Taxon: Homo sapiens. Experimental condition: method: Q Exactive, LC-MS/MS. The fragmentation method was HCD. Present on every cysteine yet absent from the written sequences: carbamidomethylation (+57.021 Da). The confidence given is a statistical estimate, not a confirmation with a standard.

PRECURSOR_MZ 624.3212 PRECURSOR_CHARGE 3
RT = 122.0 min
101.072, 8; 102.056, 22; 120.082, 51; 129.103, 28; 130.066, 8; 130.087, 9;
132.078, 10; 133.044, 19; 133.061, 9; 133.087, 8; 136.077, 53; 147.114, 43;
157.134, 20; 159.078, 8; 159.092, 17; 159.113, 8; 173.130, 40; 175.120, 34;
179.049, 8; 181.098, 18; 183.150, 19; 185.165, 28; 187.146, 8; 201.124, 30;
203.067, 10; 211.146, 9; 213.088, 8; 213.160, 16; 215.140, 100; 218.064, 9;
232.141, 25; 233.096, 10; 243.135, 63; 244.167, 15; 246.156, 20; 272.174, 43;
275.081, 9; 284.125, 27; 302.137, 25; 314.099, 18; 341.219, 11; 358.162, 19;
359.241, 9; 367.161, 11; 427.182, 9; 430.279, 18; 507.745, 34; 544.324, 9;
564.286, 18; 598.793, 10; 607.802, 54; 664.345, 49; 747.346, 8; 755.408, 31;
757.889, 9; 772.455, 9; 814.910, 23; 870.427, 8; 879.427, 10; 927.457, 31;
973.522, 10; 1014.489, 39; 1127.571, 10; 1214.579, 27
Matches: {"IEDSVISLSGDHCIIGR": "99%"}
PTMs: only the fixed ones | Chemical formula: C78H131N23O28S | Mass error: +8.7 ppm | Source protein: Superoxide dismutase [Cu-Zn] (SOD1, P00441) | Neutral mass: 1869.942 Da
Assignments:
101.072, 8 = ?; 102.056, 22 = Imm-E; 120.082, 51 = ?; 129.103, 28 = ?; 130.066, 8 = ?; 130.087, 9 = ?;
132.078, 10 = ?; 133.044, 19 = Imm-C(cam); 133.061, 9 = ?; 133.087, 8 = ?; 136.077, 53 = ?; 147.114, 43 = ?;
157.134, 20 = ?; 159.078, 8 = ?; 159.092, 17 = ?; 159.113, 8 = ?; 173.130, 40 = int IS-CO; 175.120, 34 = y1;
179.049, 8 = ?; 181.098, 18 = ?; 183.150, 19 = ?; 185.165, 28 = int VI-CO; 187.146, 8 = ?; 201.124, 30 = int IS;
203.067, 10 = int DS; 211.146, 9 = ?; 213.088, 8 = ?; 213.160, 16 = int VI; 215.140, 100 = a2; 218.064, 9 = ?;
232.141, 25 = y2; 233.096, 10 = ?; 243.135, 63 = b2; 244.167, 15 = ?; 246.156, 20 = ?; 272.174, 43 = ?;
275.081, 9 = ?; 284.125, 27 = int DSV-H2O; 302.137, 25 = int DSV; 314.099, 18 = ?; 341.219, 11 = ?; 358.162, 19 = b3;
359.241, 9 = ?; 367.161, 11 = ?; 427.182, 9 = b4-H2O; 430.279, 18 = ?; 507.745, 34 = y9²⁺; 544.324, 9 = ?;
564.286, 18 = y10²⁺; 598.793, 10 = y11-H2O²⁺; 607.802, 54 = y11²⁺; 664.345, 49 = y12²⁺; 747.346, 8 = ?; 755.408, 31 = y6;
757.889, 9 = ?; 772.455, 9 = ?; 814.910, 23 = y15²⁺; 870.427, 8 = y7; 879.427, 10 = y16²⁺; 927.457, 31 = y8;
973.522, 10 = ?; 1014.489, 39 = y9; 1127.571, 10 = y10; 1214.579, 27 = ?